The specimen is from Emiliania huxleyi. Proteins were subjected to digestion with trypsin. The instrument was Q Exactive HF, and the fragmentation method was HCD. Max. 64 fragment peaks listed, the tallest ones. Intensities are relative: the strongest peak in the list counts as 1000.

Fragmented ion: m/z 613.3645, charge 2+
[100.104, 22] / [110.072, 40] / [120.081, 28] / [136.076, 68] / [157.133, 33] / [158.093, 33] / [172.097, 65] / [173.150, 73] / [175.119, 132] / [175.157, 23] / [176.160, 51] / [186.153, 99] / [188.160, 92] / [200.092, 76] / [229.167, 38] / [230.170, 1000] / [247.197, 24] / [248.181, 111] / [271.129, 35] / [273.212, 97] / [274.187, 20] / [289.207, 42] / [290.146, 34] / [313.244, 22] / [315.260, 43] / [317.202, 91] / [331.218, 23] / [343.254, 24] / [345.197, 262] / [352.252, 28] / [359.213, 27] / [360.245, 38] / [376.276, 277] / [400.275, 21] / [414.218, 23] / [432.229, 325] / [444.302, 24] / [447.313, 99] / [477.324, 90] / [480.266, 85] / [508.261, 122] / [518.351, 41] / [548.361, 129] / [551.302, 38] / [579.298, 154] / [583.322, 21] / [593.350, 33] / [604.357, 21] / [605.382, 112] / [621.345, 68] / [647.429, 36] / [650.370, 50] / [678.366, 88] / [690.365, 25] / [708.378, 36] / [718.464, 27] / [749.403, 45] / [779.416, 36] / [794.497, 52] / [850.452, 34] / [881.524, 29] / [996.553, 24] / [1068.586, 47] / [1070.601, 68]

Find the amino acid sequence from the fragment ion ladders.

The 2+ precursor at m/z 613.3645 corresponds to a neutral mass of 1224.714 Da.

From the C-terminus, the y series, with water plus one proton (19.018) as its origin:
y1 376.276: +357.258 = K(+229.16)
y2 447.313: +71.037 = A
y3 518.351: +71.038 = A
y4 605.382: +87.031 = S
y5 718.464: +113.082 = L/I
y6 881.524: +163.060 = Y
From the final y ion to the whole peptide (MH+): 344.20 = D with the terminal +229.16

Stepping through the b ions from the N-terminus, beginning from a proton (1.007):
b1 345.197: +344.190 = D with the terminal +229.16
b2 508.261: +163.064 = Y
b3 621.345: +113.084 = L/I
b4 708.378: +87.033 = S
b5 779.416: +71.038 = A
b6 850.452: +71.036 = A
From the end of the b ladder to the whole peptide (MH+, less water): 357.26 = K(+229.16)

Spectrum assigned to (tmt)-DYISAAK(tmt) (calc. 1224.712 Da). Telling L from I takes more than these masses.

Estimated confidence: very high, 99%
Assigned peaks: 376.276 (y1), 447.313 (y2), 518.351 (y3), 605.382 (y4), 718.464 (y5), 881.524 (y6), 345.197 (b1), 508.261 (b2), 621.345 (b3), 708.378 (b4), 779.416 (b5), 850.452 (b6), 690.365 (b4-18), 317.202 (a1), 480.266 (a2), 593.350 (a3), 604.357 (p-18^2), 136.076 (imm(Y)), 230.170 (tag ion)